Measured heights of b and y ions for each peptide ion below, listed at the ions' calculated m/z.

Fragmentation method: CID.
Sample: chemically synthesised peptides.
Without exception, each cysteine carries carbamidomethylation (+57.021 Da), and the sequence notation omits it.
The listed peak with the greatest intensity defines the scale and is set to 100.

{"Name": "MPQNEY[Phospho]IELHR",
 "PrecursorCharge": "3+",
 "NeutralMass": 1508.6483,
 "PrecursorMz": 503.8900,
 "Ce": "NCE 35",
 "ms2": [[175.119,3,"y1"],[213.135,3,"y3^2"],[229.101,2,"b2"],[277.656,3,"y4^2"],[312.178,8,"y2"],[334.198,2,"y5^2"],[357.159,8,"b3"],[425.262,14,"y3"],[455.713,8,"y6^2"],[471.202,8,"b4"],[520.234,1,"y7^2"],[554.305,13,"y4"],[577.255,13,"y8^2"],[600.245,11,"b5"],[641.285,11,"y9^2"],[667.389,4,"y5"],[668.276,5,"b10^2"],[689.811,100,"y10^2"],[843.274,10,"b6"],[910.418,2,"y6"],[956.358,4,"b7"],[1085.401,3,"b8"],[1153.504,1,"y8"]]}

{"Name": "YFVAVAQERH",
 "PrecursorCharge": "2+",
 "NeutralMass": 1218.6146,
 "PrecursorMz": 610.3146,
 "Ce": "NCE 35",
 "ms2": [[311.139,38,"b2"],[312.178,15,"y2"],[370.196,5,"y6^2"],[405.714,8,"y7^2"],[410.207,22,"b3"],[441.220,11,"y3"],[455.249,49,"y8^2"],[481.245,26,"b4"],[528.783,11,"y9^2"],[532.780,2,"b9^2"],[569.279,30,"y4"],[580.313,15,"b5"],[640.316,100,"y5"],[651.350,7,"b6"],[739.385,49,"y6"],[779.409,2,"b7"],[810.422,70,"y7"],[908.451,6,"b8"],[909.490,34,"y8"],[1064.552,41,"b9"]]}

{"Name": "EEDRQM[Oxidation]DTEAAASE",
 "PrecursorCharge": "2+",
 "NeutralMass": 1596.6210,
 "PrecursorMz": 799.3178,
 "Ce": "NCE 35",
 "ms2": [[235.092,4,"y2"],[306.130,8,"y3"],[377.167,5,"y4"],[448.204,6,"y5"],[530.221,2,"b4"],[577.246,3,"y6"],[611.238,9,"b10^2"],[646.757,30,"b11^2"],[658.279,2,"b5"],[670.275,1,"y12^2"],[678.294,3,"y7"],[682.275,100,"b12^2"],[725.791,44,"b13^2"],[734.796,2,"y13^2"],[805.315,2,"b6"],[920.341,5,"b7"],[940.356,1,"y9"],[1021.389,4,"b8"],[1150.432,15,"b9"],[1221.469,18,"b10"],[1292.506,31,"b11"],[1363.543,18,"b12"]]}

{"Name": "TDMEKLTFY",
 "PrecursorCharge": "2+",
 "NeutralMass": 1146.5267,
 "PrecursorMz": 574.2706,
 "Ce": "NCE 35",
 "ms2": [[182.081,38,"y1"],[217.082,36,"b2"],[329.150,59,"y2"],[348.122,10,"b3"],[410.199,6,"b7^2"],[430.197,12,"y3"],[466.233,43,"y7^2"],[477.165,23,"b4"],[483.734,30,"b8^2"],[523.747,4,"y8^2"],[543.281,19,"y4"],[605.260,9,"b5"],[671.376,37,"y5"],[718.344,26,"b6"],[800.419,43,"y6"],[819.392,73,"b7"],[931.459,93,"y7"],[966.460,100,"b8"],[1046.486,4,"y8"]]}

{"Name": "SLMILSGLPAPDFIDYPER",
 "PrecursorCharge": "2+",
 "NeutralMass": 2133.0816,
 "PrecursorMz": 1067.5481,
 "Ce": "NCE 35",
 "ms2": [[401.214,3,"y3"],[558.332,1,"b5"],[564.278,4,"y4"],[679.305,3,"y5"],[702.385,7,"b7"],[792.389,1,"y6"],[815.470,21,"b8"],[939.457,2,"y7"],[983.559,5,"b10"],[1151.537,11,"y9"],[1222.574,2,"y10"],[1319.627,100,"y11"],[1432.711,4,"y12"],[1455.792,2,"b14"],[1489.732,6,"y13"],[1570.819,2,"b15"],[1576.764,6,"y14"],[1689.848,1,"y15"],[1733.882,4,"b16"]]}

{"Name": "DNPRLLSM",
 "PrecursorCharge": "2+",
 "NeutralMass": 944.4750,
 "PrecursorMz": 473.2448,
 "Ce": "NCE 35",
 "ms2": [[150.058,38,"y1"],[230.077,32,"b2"],[237.090,72,"y2"],[242.119,3,"b4^2"],[310.183,2,"y5^2"],[350.174,6,"y3"],[355.203,4,"b6^2"],[358.710,13,"y6^2"],[398.719,42,"b7^2"],[415.731,5,"y7^2"],[483.231,5,"b4"],[596.315,8,"b5"],[619.360,3,"y5"],[709.399,100,"b6"],[716.412,88,"y6"],[796.431,61,"b7"]]}

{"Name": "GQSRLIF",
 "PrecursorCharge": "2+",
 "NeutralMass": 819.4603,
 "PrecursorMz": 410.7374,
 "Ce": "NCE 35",
 "ms2": [[166.086,56,"y1"],[186.087,9,"b2"],[273.119,2,"b3"],[279.170,6,"y2"],[328.198,25,"b6^2"],[382.227,2,"y6^2"],[392.254,10,"y3"],[429.220,3,"b4"],[542.305,8,"b5"],[548.355,3,"y4"],[635.388,29,"y5"],[655.389,100,"b6"]]}